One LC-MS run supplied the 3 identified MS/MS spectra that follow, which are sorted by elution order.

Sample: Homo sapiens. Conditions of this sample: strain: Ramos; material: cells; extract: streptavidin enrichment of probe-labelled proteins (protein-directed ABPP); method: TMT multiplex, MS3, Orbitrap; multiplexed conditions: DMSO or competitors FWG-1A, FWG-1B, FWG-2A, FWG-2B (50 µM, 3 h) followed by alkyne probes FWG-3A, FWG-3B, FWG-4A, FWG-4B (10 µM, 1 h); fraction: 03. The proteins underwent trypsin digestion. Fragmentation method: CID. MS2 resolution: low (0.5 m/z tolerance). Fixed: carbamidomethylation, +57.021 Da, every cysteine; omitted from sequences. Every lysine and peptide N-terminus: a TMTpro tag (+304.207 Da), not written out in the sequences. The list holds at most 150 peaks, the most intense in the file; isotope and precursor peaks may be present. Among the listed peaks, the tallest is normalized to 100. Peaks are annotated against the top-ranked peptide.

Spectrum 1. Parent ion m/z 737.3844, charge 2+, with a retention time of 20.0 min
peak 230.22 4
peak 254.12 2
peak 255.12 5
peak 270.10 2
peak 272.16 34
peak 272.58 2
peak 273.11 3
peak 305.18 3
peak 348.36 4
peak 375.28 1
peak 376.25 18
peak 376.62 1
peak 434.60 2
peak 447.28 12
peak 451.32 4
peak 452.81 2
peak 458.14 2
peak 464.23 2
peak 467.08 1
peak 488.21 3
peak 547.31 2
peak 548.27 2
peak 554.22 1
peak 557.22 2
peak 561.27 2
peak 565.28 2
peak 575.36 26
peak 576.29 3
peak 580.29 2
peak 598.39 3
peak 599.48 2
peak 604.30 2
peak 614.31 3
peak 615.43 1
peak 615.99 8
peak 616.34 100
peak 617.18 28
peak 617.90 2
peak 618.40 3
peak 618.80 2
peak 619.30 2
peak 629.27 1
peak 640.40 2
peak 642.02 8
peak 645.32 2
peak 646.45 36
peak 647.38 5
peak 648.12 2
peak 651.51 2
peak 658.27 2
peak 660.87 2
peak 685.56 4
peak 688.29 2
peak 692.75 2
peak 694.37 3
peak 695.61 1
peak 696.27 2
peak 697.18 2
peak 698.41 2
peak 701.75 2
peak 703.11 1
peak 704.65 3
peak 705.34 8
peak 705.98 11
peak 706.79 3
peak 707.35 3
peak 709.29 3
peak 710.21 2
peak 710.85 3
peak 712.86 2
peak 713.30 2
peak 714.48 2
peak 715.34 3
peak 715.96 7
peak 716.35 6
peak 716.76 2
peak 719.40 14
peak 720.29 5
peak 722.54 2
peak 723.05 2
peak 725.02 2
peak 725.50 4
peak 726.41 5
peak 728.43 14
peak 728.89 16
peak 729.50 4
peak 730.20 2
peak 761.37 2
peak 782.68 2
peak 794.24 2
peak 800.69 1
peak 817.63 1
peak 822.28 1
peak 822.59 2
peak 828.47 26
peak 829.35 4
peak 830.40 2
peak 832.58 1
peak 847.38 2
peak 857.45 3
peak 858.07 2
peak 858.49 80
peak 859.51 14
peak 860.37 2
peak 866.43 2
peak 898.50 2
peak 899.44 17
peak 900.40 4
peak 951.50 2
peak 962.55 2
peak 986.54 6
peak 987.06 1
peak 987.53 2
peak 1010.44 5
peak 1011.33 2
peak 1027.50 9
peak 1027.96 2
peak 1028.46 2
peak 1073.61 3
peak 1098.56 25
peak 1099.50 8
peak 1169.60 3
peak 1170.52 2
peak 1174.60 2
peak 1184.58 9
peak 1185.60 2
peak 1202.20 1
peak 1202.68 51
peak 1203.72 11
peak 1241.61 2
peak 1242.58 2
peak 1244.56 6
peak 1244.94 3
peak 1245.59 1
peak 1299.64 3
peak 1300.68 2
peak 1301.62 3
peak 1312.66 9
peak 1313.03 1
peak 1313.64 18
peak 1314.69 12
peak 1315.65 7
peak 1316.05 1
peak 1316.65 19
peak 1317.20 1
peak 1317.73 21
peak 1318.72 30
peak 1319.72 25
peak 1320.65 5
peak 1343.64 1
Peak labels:
y2: 272.16
a1: 348.36
b1: 376.25
b2: 447.28
y4: 488.21
b3: 575.36
b3 13C: 576.29
y6-H2O: 598.39
y6: 616.34
y6 13C: 617.18
b4: 646.45
b4 13C: 647.38
y7-H2O: 713.30
b5-H2O: 725.50
b5-NH3: 726.41
precursor-H2O++: 728.43
y8: 828.47
y8 13C: 829.35
b6: 858.49
b6 13C: 859.51
b7-NH3: 898.50
y9: 899.44
y9 13C: 900.40
b8: 986.54
y10-NH3: 1010.44
y10-NH3 13C: 1011.33
y10: 1027.50
b9: 1073.61
y11: 1098.56
y11 13C: 1099.50
a10: 1174.60
b10-H2O: 1184.58
b10: 1202.68
b10 13C: 1203.72
b11: 1299.64
b11 13C: 1300.68
Assignment: AAQAPDGASEPR
Confidence: 99%
Next best: nothing close
Modifications: only the fixed ones; Explained intensity: 57%; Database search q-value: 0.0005

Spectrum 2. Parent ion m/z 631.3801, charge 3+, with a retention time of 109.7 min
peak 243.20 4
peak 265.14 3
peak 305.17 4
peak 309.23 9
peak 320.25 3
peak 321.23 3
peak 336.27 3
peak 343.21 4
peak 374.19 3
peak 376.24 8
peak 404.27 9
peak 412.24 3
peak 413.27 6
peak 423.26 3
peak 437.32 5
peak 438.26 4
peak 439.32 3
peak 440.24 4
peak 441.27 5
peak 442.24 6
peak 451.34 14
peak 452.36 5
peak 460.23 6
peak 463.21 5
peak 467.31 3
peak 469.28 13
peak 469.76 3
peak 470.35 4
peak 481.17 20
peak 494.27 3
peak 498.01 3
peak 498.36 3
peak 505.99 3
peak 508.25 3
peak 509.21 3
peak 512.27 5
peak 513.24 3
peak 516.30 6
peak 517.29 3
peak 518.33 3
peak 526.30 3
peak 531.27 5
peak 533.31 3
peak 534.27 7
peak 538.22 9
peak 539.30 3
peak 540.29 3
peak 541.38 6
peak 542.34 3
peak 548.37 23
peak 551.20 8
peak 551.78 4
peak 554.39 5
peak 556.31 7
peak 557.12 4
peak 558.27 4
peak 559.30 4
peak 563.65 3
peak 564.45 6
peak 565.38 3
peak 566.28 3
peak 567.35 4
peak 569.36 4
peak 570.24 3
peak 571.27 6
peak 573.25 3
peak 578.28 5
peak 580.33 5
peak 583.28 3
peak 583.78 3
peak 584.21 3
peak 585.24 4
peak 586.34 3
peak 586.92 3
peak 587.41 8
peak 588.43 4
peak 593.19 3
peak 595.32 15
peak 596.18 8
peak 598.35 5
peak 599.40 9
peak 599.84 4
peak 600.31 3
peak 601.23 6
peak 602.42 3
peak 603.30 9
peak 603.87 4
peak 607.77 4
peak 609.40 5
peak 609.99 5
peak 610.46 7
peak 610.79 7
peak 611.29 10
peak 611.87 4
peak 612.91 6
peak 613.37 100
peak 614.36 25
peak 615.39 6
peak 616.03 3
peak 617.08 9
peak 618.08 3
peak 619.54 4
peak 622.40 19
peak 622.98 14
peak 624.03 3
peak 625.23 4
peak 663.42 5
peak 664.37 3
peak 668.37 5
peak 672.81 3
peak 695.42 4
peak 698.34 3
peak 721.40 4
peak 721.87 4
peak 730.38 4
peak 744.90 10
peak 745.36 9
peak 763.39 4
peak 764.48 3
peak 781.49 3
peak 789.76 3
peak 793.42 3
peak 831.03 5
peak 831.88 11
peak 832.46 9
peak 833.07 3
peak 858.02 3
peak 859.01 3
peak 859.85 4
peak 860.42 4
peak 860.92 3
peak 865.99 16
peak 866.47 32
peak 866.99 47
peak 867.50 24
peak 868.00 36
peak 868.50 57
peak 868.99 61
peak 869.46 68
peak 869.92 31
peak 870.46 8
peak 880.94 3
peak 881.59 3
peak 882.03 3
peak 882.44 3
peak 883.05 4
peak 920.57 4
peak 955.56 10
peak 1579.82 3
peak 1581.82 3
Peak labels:
a1: 376.24
b1: 404.27
y1: 451.34
y1 13C: 452.36
b5++: 469.28
y2: 548.37
b2: 567.35
b7++: 599.40
y7++: 613.37
b3: 668.37
y3: 695.42
y9++: 744.90
b4: 781.49
y5: 955.56
Assignment: VYTIRPYFPK
Confidence: 90%
Next best: nothing close
Modifications: only the fixed ones; Explained intensity: 18%; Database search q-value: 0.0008

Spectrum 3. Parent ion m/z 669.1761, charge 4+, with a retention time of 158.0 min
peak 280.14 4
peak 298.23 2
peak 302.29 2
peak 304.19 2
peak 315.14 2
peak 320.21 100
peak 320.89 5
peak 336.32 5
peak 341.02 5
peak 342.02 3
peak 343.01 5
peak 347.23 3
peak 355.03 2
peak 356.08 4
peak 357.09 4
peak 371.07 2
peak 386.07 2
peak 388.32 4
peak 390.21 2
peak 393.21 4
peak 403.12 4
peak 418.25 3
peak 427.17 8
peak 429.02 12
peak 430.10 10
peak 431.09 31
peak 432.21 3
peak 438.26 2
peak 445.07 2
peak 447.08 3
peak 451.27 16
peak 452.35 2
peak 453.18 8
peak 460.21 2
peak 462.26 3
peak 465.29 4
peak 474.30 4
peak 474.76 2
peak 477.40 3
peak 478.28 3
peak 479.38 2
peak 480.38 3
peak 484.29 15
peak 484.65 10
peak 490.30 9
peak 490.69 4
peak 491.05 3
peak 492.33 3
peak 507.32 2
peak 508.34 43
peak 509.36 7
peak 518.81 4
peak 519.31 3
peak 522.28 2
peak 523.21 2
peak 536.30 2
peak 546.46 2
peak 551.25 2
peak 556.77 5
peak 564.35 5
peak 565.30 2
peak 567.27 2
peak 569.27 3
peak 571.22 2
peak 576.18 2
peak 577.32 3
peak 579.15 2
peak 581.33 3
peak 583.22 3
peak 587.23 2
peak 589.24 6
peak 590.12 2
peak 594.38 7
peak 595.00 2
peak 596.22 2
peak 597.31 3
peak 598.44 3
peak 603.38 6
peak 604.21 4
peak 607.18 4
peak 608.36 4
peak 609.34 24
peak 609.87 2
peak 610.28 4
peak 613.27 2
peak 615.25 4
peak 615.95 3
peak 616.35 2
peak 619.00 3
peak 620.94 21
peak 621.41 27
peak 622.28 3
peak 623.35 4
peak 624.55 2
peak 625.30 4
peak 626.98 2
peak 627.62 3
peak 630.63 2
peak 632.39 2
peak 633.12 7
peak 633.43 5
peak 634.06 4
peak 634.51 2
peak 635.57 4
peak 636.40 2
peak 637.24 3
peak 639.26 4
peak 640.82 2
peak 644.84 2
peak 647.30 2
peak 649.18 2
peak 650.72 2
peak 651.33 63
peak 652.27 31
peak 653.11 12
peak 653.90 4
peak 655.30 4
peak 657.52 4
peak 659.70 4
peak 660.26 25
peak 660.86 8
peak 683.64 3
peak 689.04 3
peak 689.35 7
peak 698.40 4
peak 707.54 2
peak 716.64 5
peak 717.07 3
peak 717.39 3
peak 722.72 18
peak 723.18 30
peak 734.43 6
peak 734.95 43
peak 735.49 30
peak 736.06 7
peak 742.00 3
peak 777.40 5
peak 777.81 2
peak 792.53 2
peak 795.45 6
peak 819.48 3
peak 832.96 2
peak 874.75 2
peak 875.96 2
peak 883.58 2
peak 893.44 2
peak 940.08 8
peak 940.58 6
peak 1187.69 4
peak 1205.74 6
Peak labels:
b1: 418.25
y1: 451.27
y1 13C: 452.35
y2-H2O: 490.30
y2: 508.34
y2 13C: 509.36
y3: 609.34
b8++: 734.95
y4: 795.45
y8: 1205.74
Assignment: LPPPTILKPVTLWTGK
Confidence: 99%
Next best: nothing close
Modifications: only the fixed ones; Explained intensity: 16%; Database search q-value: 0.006